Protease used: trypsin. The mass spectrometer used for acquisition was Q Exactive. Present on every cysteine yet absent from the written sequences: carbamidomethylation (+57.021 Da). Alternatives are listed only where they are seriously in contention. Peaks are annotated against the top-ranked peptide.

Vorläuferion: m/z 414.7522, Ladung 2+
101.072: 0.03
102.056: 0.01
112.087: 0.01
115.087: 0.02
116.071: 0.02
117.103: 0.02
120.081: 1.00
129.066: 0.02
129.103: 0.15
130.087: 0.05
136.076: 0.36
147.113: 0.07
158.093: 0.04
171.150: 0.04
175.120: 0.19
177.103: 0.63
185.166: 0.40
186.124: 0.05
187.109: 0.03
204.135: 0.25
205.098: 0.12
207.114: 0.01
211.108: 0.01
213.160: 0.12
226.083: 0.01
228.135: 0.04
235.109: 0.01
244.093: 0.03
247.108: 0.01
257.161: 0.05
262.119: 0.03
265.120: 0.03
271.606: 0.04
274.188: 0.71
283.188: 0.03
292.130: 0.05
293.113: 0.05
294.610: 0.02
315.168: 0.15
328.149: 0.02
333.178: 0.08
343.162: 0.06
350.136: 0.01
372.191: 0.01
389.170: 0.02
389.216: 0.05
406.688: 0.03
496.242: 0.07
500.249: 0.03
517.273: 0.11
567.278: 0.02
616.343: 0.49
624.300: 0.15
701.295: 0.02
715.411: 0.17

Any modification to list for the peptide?
No, nothing to report.

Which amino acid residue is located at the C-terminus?
Arginine, symbol R.

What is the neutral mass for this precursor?
The neutral mass is 827.490 Da, from (m/z − 1.00728) × 2.

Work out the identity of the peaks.
175.120 = y1 +R; 274.188 = y2 +V; 389.216 = y3 +D; 517.273 = y4 +Q; 616.343 = y5 +V; 715.411 = y6 +V; 213.160 = b2 +IV; 158.093 = y1-NH3; 257.161 = y2-NH3; 372.191 = y3-NH3; 500.249 = y4-NH3; 185.166 = a2; 343.162 = internal-VQD; 101.072 = imm(Q); 112.087 = imm(R-NH3)

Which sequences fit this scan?
IVVQDVR
Confidence: 0.99
Likely also present: GFGAYEGK/2 at m/z 414.70, with 147.113 = y1; 204.135 = y2; 205.098 = b2; 262.119 = b3; 333.178 = y3; 496.242 = y4; 567.278 = y5; 624.300 = y6